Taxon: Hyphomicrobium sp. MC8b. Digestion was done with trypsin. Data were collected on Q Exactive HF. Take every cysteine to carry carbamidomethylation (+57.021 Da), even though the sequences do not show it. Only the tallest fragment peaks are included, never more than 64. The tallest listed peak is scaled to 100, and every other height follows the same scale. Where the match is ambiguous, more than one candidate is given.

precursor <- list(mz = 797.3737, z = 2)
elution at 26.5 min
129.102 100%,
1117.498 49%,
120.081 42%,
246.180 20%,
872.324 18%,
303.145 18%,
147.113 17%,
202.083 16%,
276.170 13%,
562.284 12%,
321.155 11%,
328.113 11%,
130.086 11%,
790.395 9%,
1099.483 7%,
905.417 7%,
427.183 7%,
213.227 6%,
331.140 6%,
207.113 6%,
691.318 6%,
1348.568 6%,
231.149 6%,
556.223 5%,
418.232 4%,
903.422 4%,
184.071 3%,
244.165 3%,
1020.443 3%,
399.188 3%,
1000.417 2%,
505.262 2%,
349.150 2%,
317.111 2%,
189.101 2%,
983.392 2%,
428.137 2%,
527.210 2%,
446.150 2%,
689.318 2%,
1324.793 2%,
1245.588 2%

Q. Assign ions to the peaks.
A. y1 +K at 147.11, y2 +V at 246.18, y4 +GD at 418.23, y5 +S at 505.26, y6 +G at 562.28, y7 +E at 691.32, y8 +V at 790.40, y9 +D at 905.42, y10 +D at 1020.44, y11 +P at 1117.50, y12 +K at 1245.59, b3 +GGS at 202.08, b4 +F at 349.15, b7 +KPD at 689.32, b9 +DV at 903.42, b14 at 1348.57, y1-H2O at 129.10, y1-NH3 at 130.09, y11-H2O at 1099.48, b3-H2O at 184.07, b4-H2O at 331.14, a4 at 321.16, int FK at 276.17, int GSGD at 317.11, int PDD at 328.11, int PDDV at 427.18, int PDDVE at 556.22, imm F at 120.08

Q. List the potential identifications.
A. GGSFKPDDVEGSGDVK, probability 0.99